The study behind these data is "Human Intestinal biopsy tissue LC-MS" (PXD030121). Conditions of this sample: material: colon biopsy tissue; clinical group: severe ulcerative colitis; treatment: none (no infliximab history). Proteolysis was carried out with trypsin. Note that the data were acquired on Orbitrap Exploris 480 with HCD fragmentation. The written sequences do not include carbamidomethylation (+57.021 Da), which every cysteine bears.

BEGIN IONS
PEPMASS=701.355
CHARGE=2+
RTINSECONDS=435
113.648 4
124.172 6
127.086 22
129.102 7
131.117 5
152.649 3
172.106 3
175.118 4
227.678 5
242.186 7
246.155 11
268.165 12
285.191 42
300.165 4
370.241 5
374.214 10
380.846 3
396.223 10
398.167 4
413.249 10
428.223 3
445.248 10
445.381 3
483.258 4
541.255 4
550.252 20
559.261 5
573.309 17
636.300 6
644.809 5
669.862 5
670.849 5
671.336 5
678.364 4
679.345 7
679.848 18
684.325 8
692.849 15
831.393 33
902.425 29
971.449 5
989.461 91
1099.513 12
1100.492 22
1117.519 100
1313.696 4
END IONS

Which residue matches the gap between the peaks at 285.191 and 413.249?
A difference of 128.058 is observed; it matches glutamine (Q), residue mass 128.059.

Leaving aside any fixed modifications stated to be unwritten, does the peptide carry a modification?
Yes, modified as follows: carbamylation on K2.

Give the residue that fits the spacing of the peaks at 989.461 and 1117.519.
Peak-to-peak difference 128.058; matches glutamine (Q), residue mass 128.059.

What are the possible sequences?
1) LK[+43.0058]QSAEEQAQAR	0.90

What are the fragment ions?
175.118 y1
246.155 y2
268.165 b2-NH3
285.191 b2
300.165 int. K[+43.0058]Q
374.214 y3
396.223 b3-NH3
413.249 b3
428.223 y4-NH3
445.248 y4
483.258 b4-NH3
550.252 y10-H2O(2+)
559.261 y10(2+)
573.309 y5
636.300 y11-NH3(2+)
644.809 y11(2+)
692.849 precursor-NH3(2+)
831.393 y7
902.425 y8
971.449 y9-H2O
989.461 y9
1099.513 y10-H2O
1100.492 y10-NH3
1117.519 y10

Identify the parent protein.
Plectin (PLEC, Q15149), residues 2254 to 2265.

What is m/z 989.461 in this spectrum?
At m/z 989.461: y9, corresponding to the last 9 residues (SAEEQAQAR), charge 1+.

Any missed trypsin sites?
No missed cleavages.